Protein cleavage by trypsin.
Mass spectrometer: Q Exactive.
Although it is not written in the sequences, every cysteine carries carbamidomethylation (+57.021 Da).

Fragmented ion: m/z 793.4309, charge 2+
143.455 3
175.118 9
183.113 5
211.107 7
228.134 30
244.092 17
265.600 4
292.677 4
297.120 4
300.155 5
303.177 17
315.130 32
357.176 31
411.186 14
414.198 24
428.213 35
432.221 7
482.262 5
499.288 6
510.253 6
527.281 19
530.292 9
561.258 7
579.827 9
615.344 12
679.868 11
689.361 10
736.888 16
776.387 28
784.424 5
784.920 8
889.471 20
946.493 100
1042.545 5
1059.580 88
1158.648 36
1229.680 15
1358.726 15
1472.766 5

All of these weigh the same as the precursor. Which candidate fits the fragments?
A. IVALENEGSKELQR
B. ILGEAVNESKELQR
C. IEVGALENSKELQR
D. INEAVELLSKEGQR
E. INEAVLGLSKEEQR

Answer: E, INEAVLGLSKEEQR. b and y ions matched to peaks: 5 for A, 5 for B, 4 for C, 16 for D and 22 for E.

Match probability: 99%
Interpreted peaks:
175.118 y1
211.107 b2-NH3
228.134 b2
244.092 internal-NE
297.120 internal-NEA-H2O
300.155 internal-EAV
303.177 y2
315.130 internal-NEA
357.176 b3
411.186 b4-NH3
414.198 internal-NEAV
428.213 b4
432.221 y3
499.288 a5
510.253 b5-NH3
527.281 b5
530.292 y9 2+
561.258 y4
579.827 y10 2+
615.344 y11 2+
679.868 y12 2+
689.361 y5
736.888 y13 2+
776.387 y6
784.424 prec-H2O 2+
784.920 prec-NH3 2+
889.471 y7
946.493 y8
1042.545 y9-NH3
1059.580 y9
1158.648 y10
1229.680 y11
1358.726 y12
1472.766 y13